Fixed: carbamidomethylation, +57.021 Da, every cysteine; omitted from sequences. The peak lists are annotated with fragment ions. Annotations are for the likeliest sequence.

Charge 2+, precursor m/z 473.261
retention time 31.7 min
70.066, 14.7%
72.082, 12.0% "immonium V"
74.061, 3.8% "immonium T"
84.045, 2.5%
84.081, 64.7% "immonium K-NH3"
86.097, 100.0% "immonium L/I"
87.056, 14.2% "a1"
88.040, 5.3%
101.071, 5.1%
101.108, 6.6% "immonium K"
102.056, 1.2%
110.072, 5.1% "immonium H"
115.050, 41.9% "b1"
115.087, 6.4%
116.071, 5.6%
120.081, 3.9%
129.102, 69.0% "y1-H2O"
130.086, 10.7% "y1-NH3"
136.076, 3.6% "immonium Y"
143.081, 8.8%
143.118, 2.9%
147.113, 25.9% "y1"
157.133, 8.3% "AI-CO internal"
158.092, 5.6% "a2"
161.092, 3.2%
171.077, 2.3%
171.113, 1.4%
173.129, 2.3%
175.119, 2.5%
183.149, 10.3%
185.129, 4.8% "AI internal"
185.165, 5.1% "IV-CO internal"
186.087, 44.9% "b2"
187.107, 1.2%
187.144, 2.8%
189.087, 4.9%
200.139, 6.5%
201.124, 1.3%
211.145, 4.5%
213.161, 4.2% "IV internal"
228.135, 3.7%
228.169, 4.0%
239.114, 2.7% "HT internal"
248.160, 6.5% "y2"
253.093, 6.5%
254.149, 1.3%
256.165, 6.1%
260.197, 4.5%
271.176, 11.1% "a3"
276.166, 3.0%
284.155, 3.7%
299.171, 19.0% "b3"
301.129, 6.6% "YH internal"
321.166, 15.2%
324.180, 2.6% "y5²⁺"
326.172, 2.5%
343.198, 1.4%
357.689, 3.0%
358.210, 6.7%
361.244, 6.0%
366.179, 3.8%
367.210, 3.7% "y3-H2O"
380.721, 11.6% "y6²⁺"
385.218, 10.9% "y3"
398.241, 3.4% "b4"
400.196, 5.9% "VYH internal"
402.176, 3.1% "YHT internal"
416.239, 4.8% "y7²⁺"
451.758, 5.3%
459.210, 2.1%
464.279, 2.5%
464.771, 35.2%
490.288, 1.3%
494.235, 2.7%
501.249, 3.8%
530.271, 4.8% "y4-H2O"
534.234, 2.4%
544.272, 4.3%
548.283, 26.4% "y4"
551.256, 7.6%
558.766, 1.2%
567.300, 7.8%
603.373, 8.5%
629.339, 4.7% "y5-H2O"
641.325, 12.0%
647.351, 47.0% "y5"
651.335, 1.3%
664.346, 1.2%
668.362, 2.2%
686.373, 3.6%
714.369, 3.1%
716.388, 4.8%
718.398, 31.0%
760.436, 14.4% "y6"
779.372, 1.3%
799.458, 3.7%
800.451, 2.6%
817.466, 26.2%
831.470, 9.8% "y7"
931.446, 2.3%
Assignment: [+43.0058]-AAIVYHTK (prob. 0.99)
Modifications: carbamylation on the N-terminus; Formula: C43H68N12O12; Monoisotopic mass: 944.5080 Da; Intensity explained: 64%; Cleavages seen: 7 of 7; Species: Homo sapiens

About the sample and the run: Species sampled: Homo sapiens. Sample details: strain: U2OS; treatment: untreated; time: 0 h; extract: His10-SUMO-2 conjugate purification (denaturing). The protein sample was treated with trypsin for digestion. The experiment used HCD for fragmentation.